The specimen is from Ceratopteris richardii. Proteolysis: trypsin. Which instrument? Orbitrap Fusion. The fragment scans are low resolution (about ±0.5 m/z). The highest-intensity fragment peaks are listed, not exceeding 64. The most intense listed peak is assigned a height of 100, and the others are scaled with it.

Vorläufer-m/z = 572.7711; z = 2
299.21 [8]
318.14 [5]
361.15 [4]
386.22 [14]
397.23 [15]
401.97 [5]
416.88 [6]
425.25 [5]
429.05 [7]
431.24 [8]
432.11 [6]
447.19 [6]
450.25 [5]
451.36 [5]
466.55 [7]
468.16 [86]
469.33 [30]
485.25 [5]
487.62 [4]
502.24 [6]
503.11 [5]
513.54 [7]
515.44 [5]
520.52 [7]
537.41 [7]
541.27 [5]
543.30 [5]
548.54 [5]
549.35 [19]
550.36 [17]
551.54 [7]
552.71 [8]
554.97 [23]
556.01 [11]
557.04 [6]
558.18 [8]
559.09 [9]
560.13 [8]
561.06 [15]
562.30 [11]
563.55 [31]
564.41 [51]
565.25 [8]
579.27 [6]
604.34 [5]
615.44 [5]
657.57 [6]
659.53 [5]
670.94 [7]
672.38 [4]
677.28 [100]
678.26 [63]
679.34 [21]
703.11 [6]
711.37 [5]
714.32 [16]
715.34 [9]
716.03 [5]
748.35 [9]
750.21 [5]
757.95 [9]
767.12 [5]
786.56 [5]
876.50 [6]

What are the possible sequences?
GMELFVAQSY
Probability: 98%

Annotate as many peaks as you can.
b(6)	677.28
y(4)	468.16
precursor-H2O²⁺	563.55
y(4)+i	469.33
y(5)-H2O	549.35
y(6)	714.32
y(3)	397.23
b(7)	748.35
y(6)+i	715.34
b(4)	431.24
b(8)	876.50
y(4)-H2O	450.25
b(3)	318.14